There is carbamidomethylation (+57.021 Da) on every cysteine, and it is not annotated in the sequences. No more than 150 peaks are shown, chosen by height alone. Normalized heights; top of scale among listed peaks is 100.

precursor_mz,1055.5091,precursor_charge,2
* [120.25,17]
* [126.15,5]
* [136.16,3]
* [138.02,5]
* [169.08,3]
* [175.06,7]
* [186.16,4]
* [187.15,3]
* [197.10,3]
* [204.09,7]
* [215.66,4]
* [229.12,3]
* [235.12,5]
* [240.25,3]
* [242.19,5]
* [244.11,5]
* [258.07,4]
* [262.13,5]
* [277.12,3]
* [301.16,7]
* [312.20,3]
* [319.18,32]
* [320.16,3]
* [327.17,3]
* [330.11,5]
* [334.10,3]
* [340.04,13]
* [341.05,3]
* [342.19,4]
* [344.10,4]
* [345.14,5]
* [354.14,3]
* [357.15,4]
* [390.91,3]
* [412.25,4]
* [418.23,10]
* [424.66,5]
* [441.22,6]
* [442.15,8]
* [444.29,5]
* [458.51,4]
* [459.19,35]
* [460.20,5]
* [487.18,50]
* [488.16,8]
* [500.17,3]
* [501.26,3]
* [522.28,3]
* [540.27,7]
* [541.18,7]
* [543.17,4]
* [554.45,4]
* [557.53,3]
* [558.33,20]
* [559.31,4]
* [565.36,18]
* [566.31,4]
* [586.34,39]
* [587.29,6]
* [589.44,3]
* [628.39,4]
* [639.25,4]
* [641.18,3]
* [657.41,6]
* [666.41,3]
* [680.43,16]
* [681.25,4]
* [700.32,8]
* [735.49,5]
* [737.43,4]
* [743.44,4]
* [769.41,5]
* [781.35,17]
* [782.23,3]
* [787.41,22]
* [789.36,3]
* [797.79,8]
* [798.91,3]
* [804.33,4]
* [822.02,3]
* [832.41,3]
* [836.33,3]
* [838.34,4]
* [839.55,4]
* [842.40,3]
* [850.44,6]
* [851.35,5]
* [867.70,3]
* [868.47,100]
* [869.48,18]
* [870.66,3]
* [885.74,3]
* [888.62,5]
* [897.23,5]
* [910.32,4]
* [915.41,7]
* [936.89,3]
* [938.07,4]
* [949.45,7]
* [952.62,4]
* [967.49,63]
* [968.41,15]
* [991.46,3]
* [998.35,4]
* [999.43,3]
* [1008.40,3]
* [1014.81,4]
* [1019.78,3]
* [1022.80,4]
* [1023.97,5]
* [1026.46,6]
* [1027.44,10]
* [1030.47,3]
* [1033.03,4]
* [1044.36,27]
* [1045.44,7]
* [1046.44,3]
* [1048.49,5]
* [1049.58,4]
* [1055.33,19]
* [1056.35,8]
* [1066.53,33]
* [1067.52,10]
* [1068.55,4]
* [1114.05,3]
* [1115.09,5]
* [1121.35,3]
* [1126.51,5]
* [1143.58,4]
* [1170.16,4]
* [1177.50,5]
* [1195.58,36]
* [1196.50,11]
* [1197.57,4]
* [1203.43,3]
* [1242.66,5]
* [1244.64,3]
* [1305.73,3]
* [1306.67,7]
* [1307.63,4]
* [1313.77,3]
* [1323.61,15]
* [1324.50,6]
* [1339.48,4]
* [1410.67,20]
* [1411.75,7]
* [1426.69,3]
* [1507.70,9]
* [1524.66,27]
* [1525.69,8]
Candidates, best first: {"[Gln->pyro-Glu]-QIDFVNSQEVVSTDFVGSR": "99%"}
Formula: C92H140N24O33; Monoisotopic mass: 2109.0015 Da; Precursor error: +1.0 ppm; Explained intensity: 66%; Precursor neutral mass: 2109.004 Da
Peak identities:
120.25	immonium F
175.06	y1
197.10	a2
244.11	y2-H2O
262.13	y2
301.16	y3-H2O
312.20	a3
319.18	y3
340.04	b3
418.23	y4
459.19	a4
487.18	b4
488.16	b4 isotope
558.33	a5
565.36	y5
566.31	y5 isotope
586.34	b5
587.29	b5 isotope
680.43	y6
681.25	y6 isotope
700.32	b6
769.41	b7-H2O
781.35	y7
782.23	y7 isotope
787.41	b7
868.47	y8
869.48	y8 isotope
915.41	b8
949.45	y9-H2O
967.49	y9
968.41	y9 isotope
1026.46	b9-H2O
1027.44	b9-NH3
1044.36	b9
1045.44	b9 isotope
1048.49	y10-H2O
1066.53	y10
1067.52	y10 isotope
1126.51	b10-NH3
1143.58	b10
1195.58	y11
1196.50	y11 isotope
1242.66	b11
1323.61	y12
1324.50	y12 isotope
1410.67	y13
1411.75	y13 isotope
1507.70	y14-NH3
1524.66	y14
1525.69	y14 isotope

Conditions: Proteolytic enzyme: trypsin. Mass spectrometer: Orbitrap Fusion. Fragmentation method: HCD. Low-resolution MS/MS; allow 0.5 m/z on fragment masses.